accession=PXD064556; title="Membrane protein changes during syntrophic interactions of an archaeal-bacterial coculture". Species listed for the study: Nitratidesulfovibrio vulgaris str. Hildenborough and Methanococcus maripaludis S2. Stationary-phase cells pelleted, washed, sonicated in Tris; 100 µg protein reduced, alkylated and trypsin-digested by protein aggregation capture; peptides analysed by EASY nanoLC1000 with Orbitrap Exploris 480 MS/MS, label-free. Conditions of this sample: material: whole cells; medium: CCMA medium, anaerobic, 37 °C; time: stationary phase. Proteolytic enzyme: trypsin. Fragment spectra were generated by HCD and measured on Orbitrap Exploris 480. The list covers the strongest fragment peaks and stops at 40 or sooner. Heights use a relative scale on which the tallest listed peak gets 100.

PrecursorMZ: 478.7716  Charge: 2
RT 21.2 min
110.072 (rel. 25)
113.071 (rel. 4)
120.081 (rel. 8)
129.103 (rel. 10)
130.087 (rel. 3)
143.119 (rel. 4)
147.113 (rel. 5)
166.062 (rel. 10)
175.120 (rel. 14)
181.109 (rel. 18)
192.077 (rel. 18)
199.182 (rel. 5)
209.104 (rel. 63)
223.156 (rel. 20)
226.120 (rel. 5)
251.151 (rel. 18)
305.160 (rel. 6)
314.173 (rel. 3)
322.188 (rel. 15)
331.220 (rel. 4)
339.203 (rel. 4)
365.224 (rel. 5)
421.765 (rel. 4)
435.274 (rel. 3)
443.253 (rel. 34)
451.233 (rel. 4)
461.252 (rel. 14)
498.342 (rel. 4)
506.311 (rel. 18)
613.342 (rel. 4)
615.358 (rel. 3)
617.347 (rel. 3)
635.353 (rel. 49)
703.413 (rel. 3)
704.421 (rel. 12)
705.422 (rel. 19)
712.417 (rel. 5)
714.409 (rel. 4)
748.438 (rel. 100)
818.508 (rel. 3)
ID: AHLEAIFR
Probability: 99%
PTMs: none | Error: +4.9 ppm | Cleavages seen: 7 of 7 | Source protein: Sigma-54 dependent transcriptional regulator/response regulator (DVU_0744, Q72E35) | Species: Nitratidesulfovibrio vulgaris | Order not shown by the fragments: none
Fragment ions:
  175.120 y1
  435.274 y3
  506.311 y4
  748.438 y6
  443.253 y7 2+
  209.104 b2
  322.188 b3
  451.233 b4
  226.120 b4 2+
  635.353 b6
  305.160 y2-NH3
  617.347 b6-H2O
  181.109 a2
  223.156 int(HL-CO)
  251.151 int(HL)
  314.173 int(LEA)
  110.072 imm H
  120.081 imm F